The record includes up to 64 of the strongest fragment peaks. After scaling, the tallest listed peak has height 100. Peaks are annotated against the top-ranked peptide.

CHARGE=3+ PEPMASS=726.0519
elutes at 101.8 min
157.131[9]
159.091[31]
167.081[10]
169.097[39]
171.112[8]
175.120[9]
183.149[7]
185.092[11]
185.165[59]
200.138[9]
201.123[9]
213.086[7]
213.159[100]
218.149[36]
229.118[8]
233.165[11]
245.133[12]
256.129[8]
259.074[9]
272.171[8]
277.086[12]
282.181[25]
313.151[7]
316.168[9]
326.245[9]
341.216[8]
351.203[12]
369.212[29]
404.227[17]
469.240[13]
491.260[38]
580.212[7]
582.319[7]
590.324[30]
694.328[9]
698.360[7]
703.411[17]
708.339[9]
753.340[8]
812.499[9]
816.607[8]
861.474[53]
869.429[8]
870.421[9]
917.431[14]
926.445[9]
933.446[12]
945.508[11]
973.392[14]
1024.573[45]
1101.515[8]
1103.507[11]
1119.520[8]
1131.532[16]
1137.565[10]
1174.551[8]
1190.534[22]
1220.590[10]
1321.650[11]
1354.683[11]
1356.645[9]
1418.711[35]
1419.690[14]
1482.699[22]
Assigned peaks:
218.149	y2
404.227	y3
491.260	y4
590.324	y5
703.411	y6
861.474	y8
1137.565	y10
1482.699	y13
213.159	b2
326.245	b3
200.138	y2-H2O
201.123	y2-NH3
1220.590	y11-CH4SO
1321.650	y12-CH4SO
917.431	y17-NH3++
1354.683	b13-H2O
185.165	a2
167.081	internal SP-H2O
169.097	internal PA
185.092	internal SP
259.074	internal M(+15.99)E-H2O
277.086	internal M(+15.99)E
282.181	internal LPA
369.212	internal PALS
159.091	Imm-W
Candidates, best first:
#1 VLLPALSPTM(+15.99)EM(+15.99)GTIVSWAK [99%]
Formula: C98H162N22O29S2; Intensity explained: 59%; Cleavages seen: 10 of 19; Protein: Acetyltransferase component of pyruvate dehydrogenase complex (g.26865, A0A1B6FFH6); Location: 102-121; Order not shown by the fragments: V1-L2, P4-S7, P8-M10, E11-M12, G13-T14, A19-K20

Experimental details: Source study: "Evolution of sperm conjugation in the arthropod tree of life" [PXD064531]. Recorded for this sample: organism: Cuerna striata; material: spermatostyles (pooled from several males); extract: SDS-PAGE gel slice, in-gel tryptic digest; fraction: gel slice 3. The protease here was trypsin. Recorded on Orbitrap Fusion Lumos.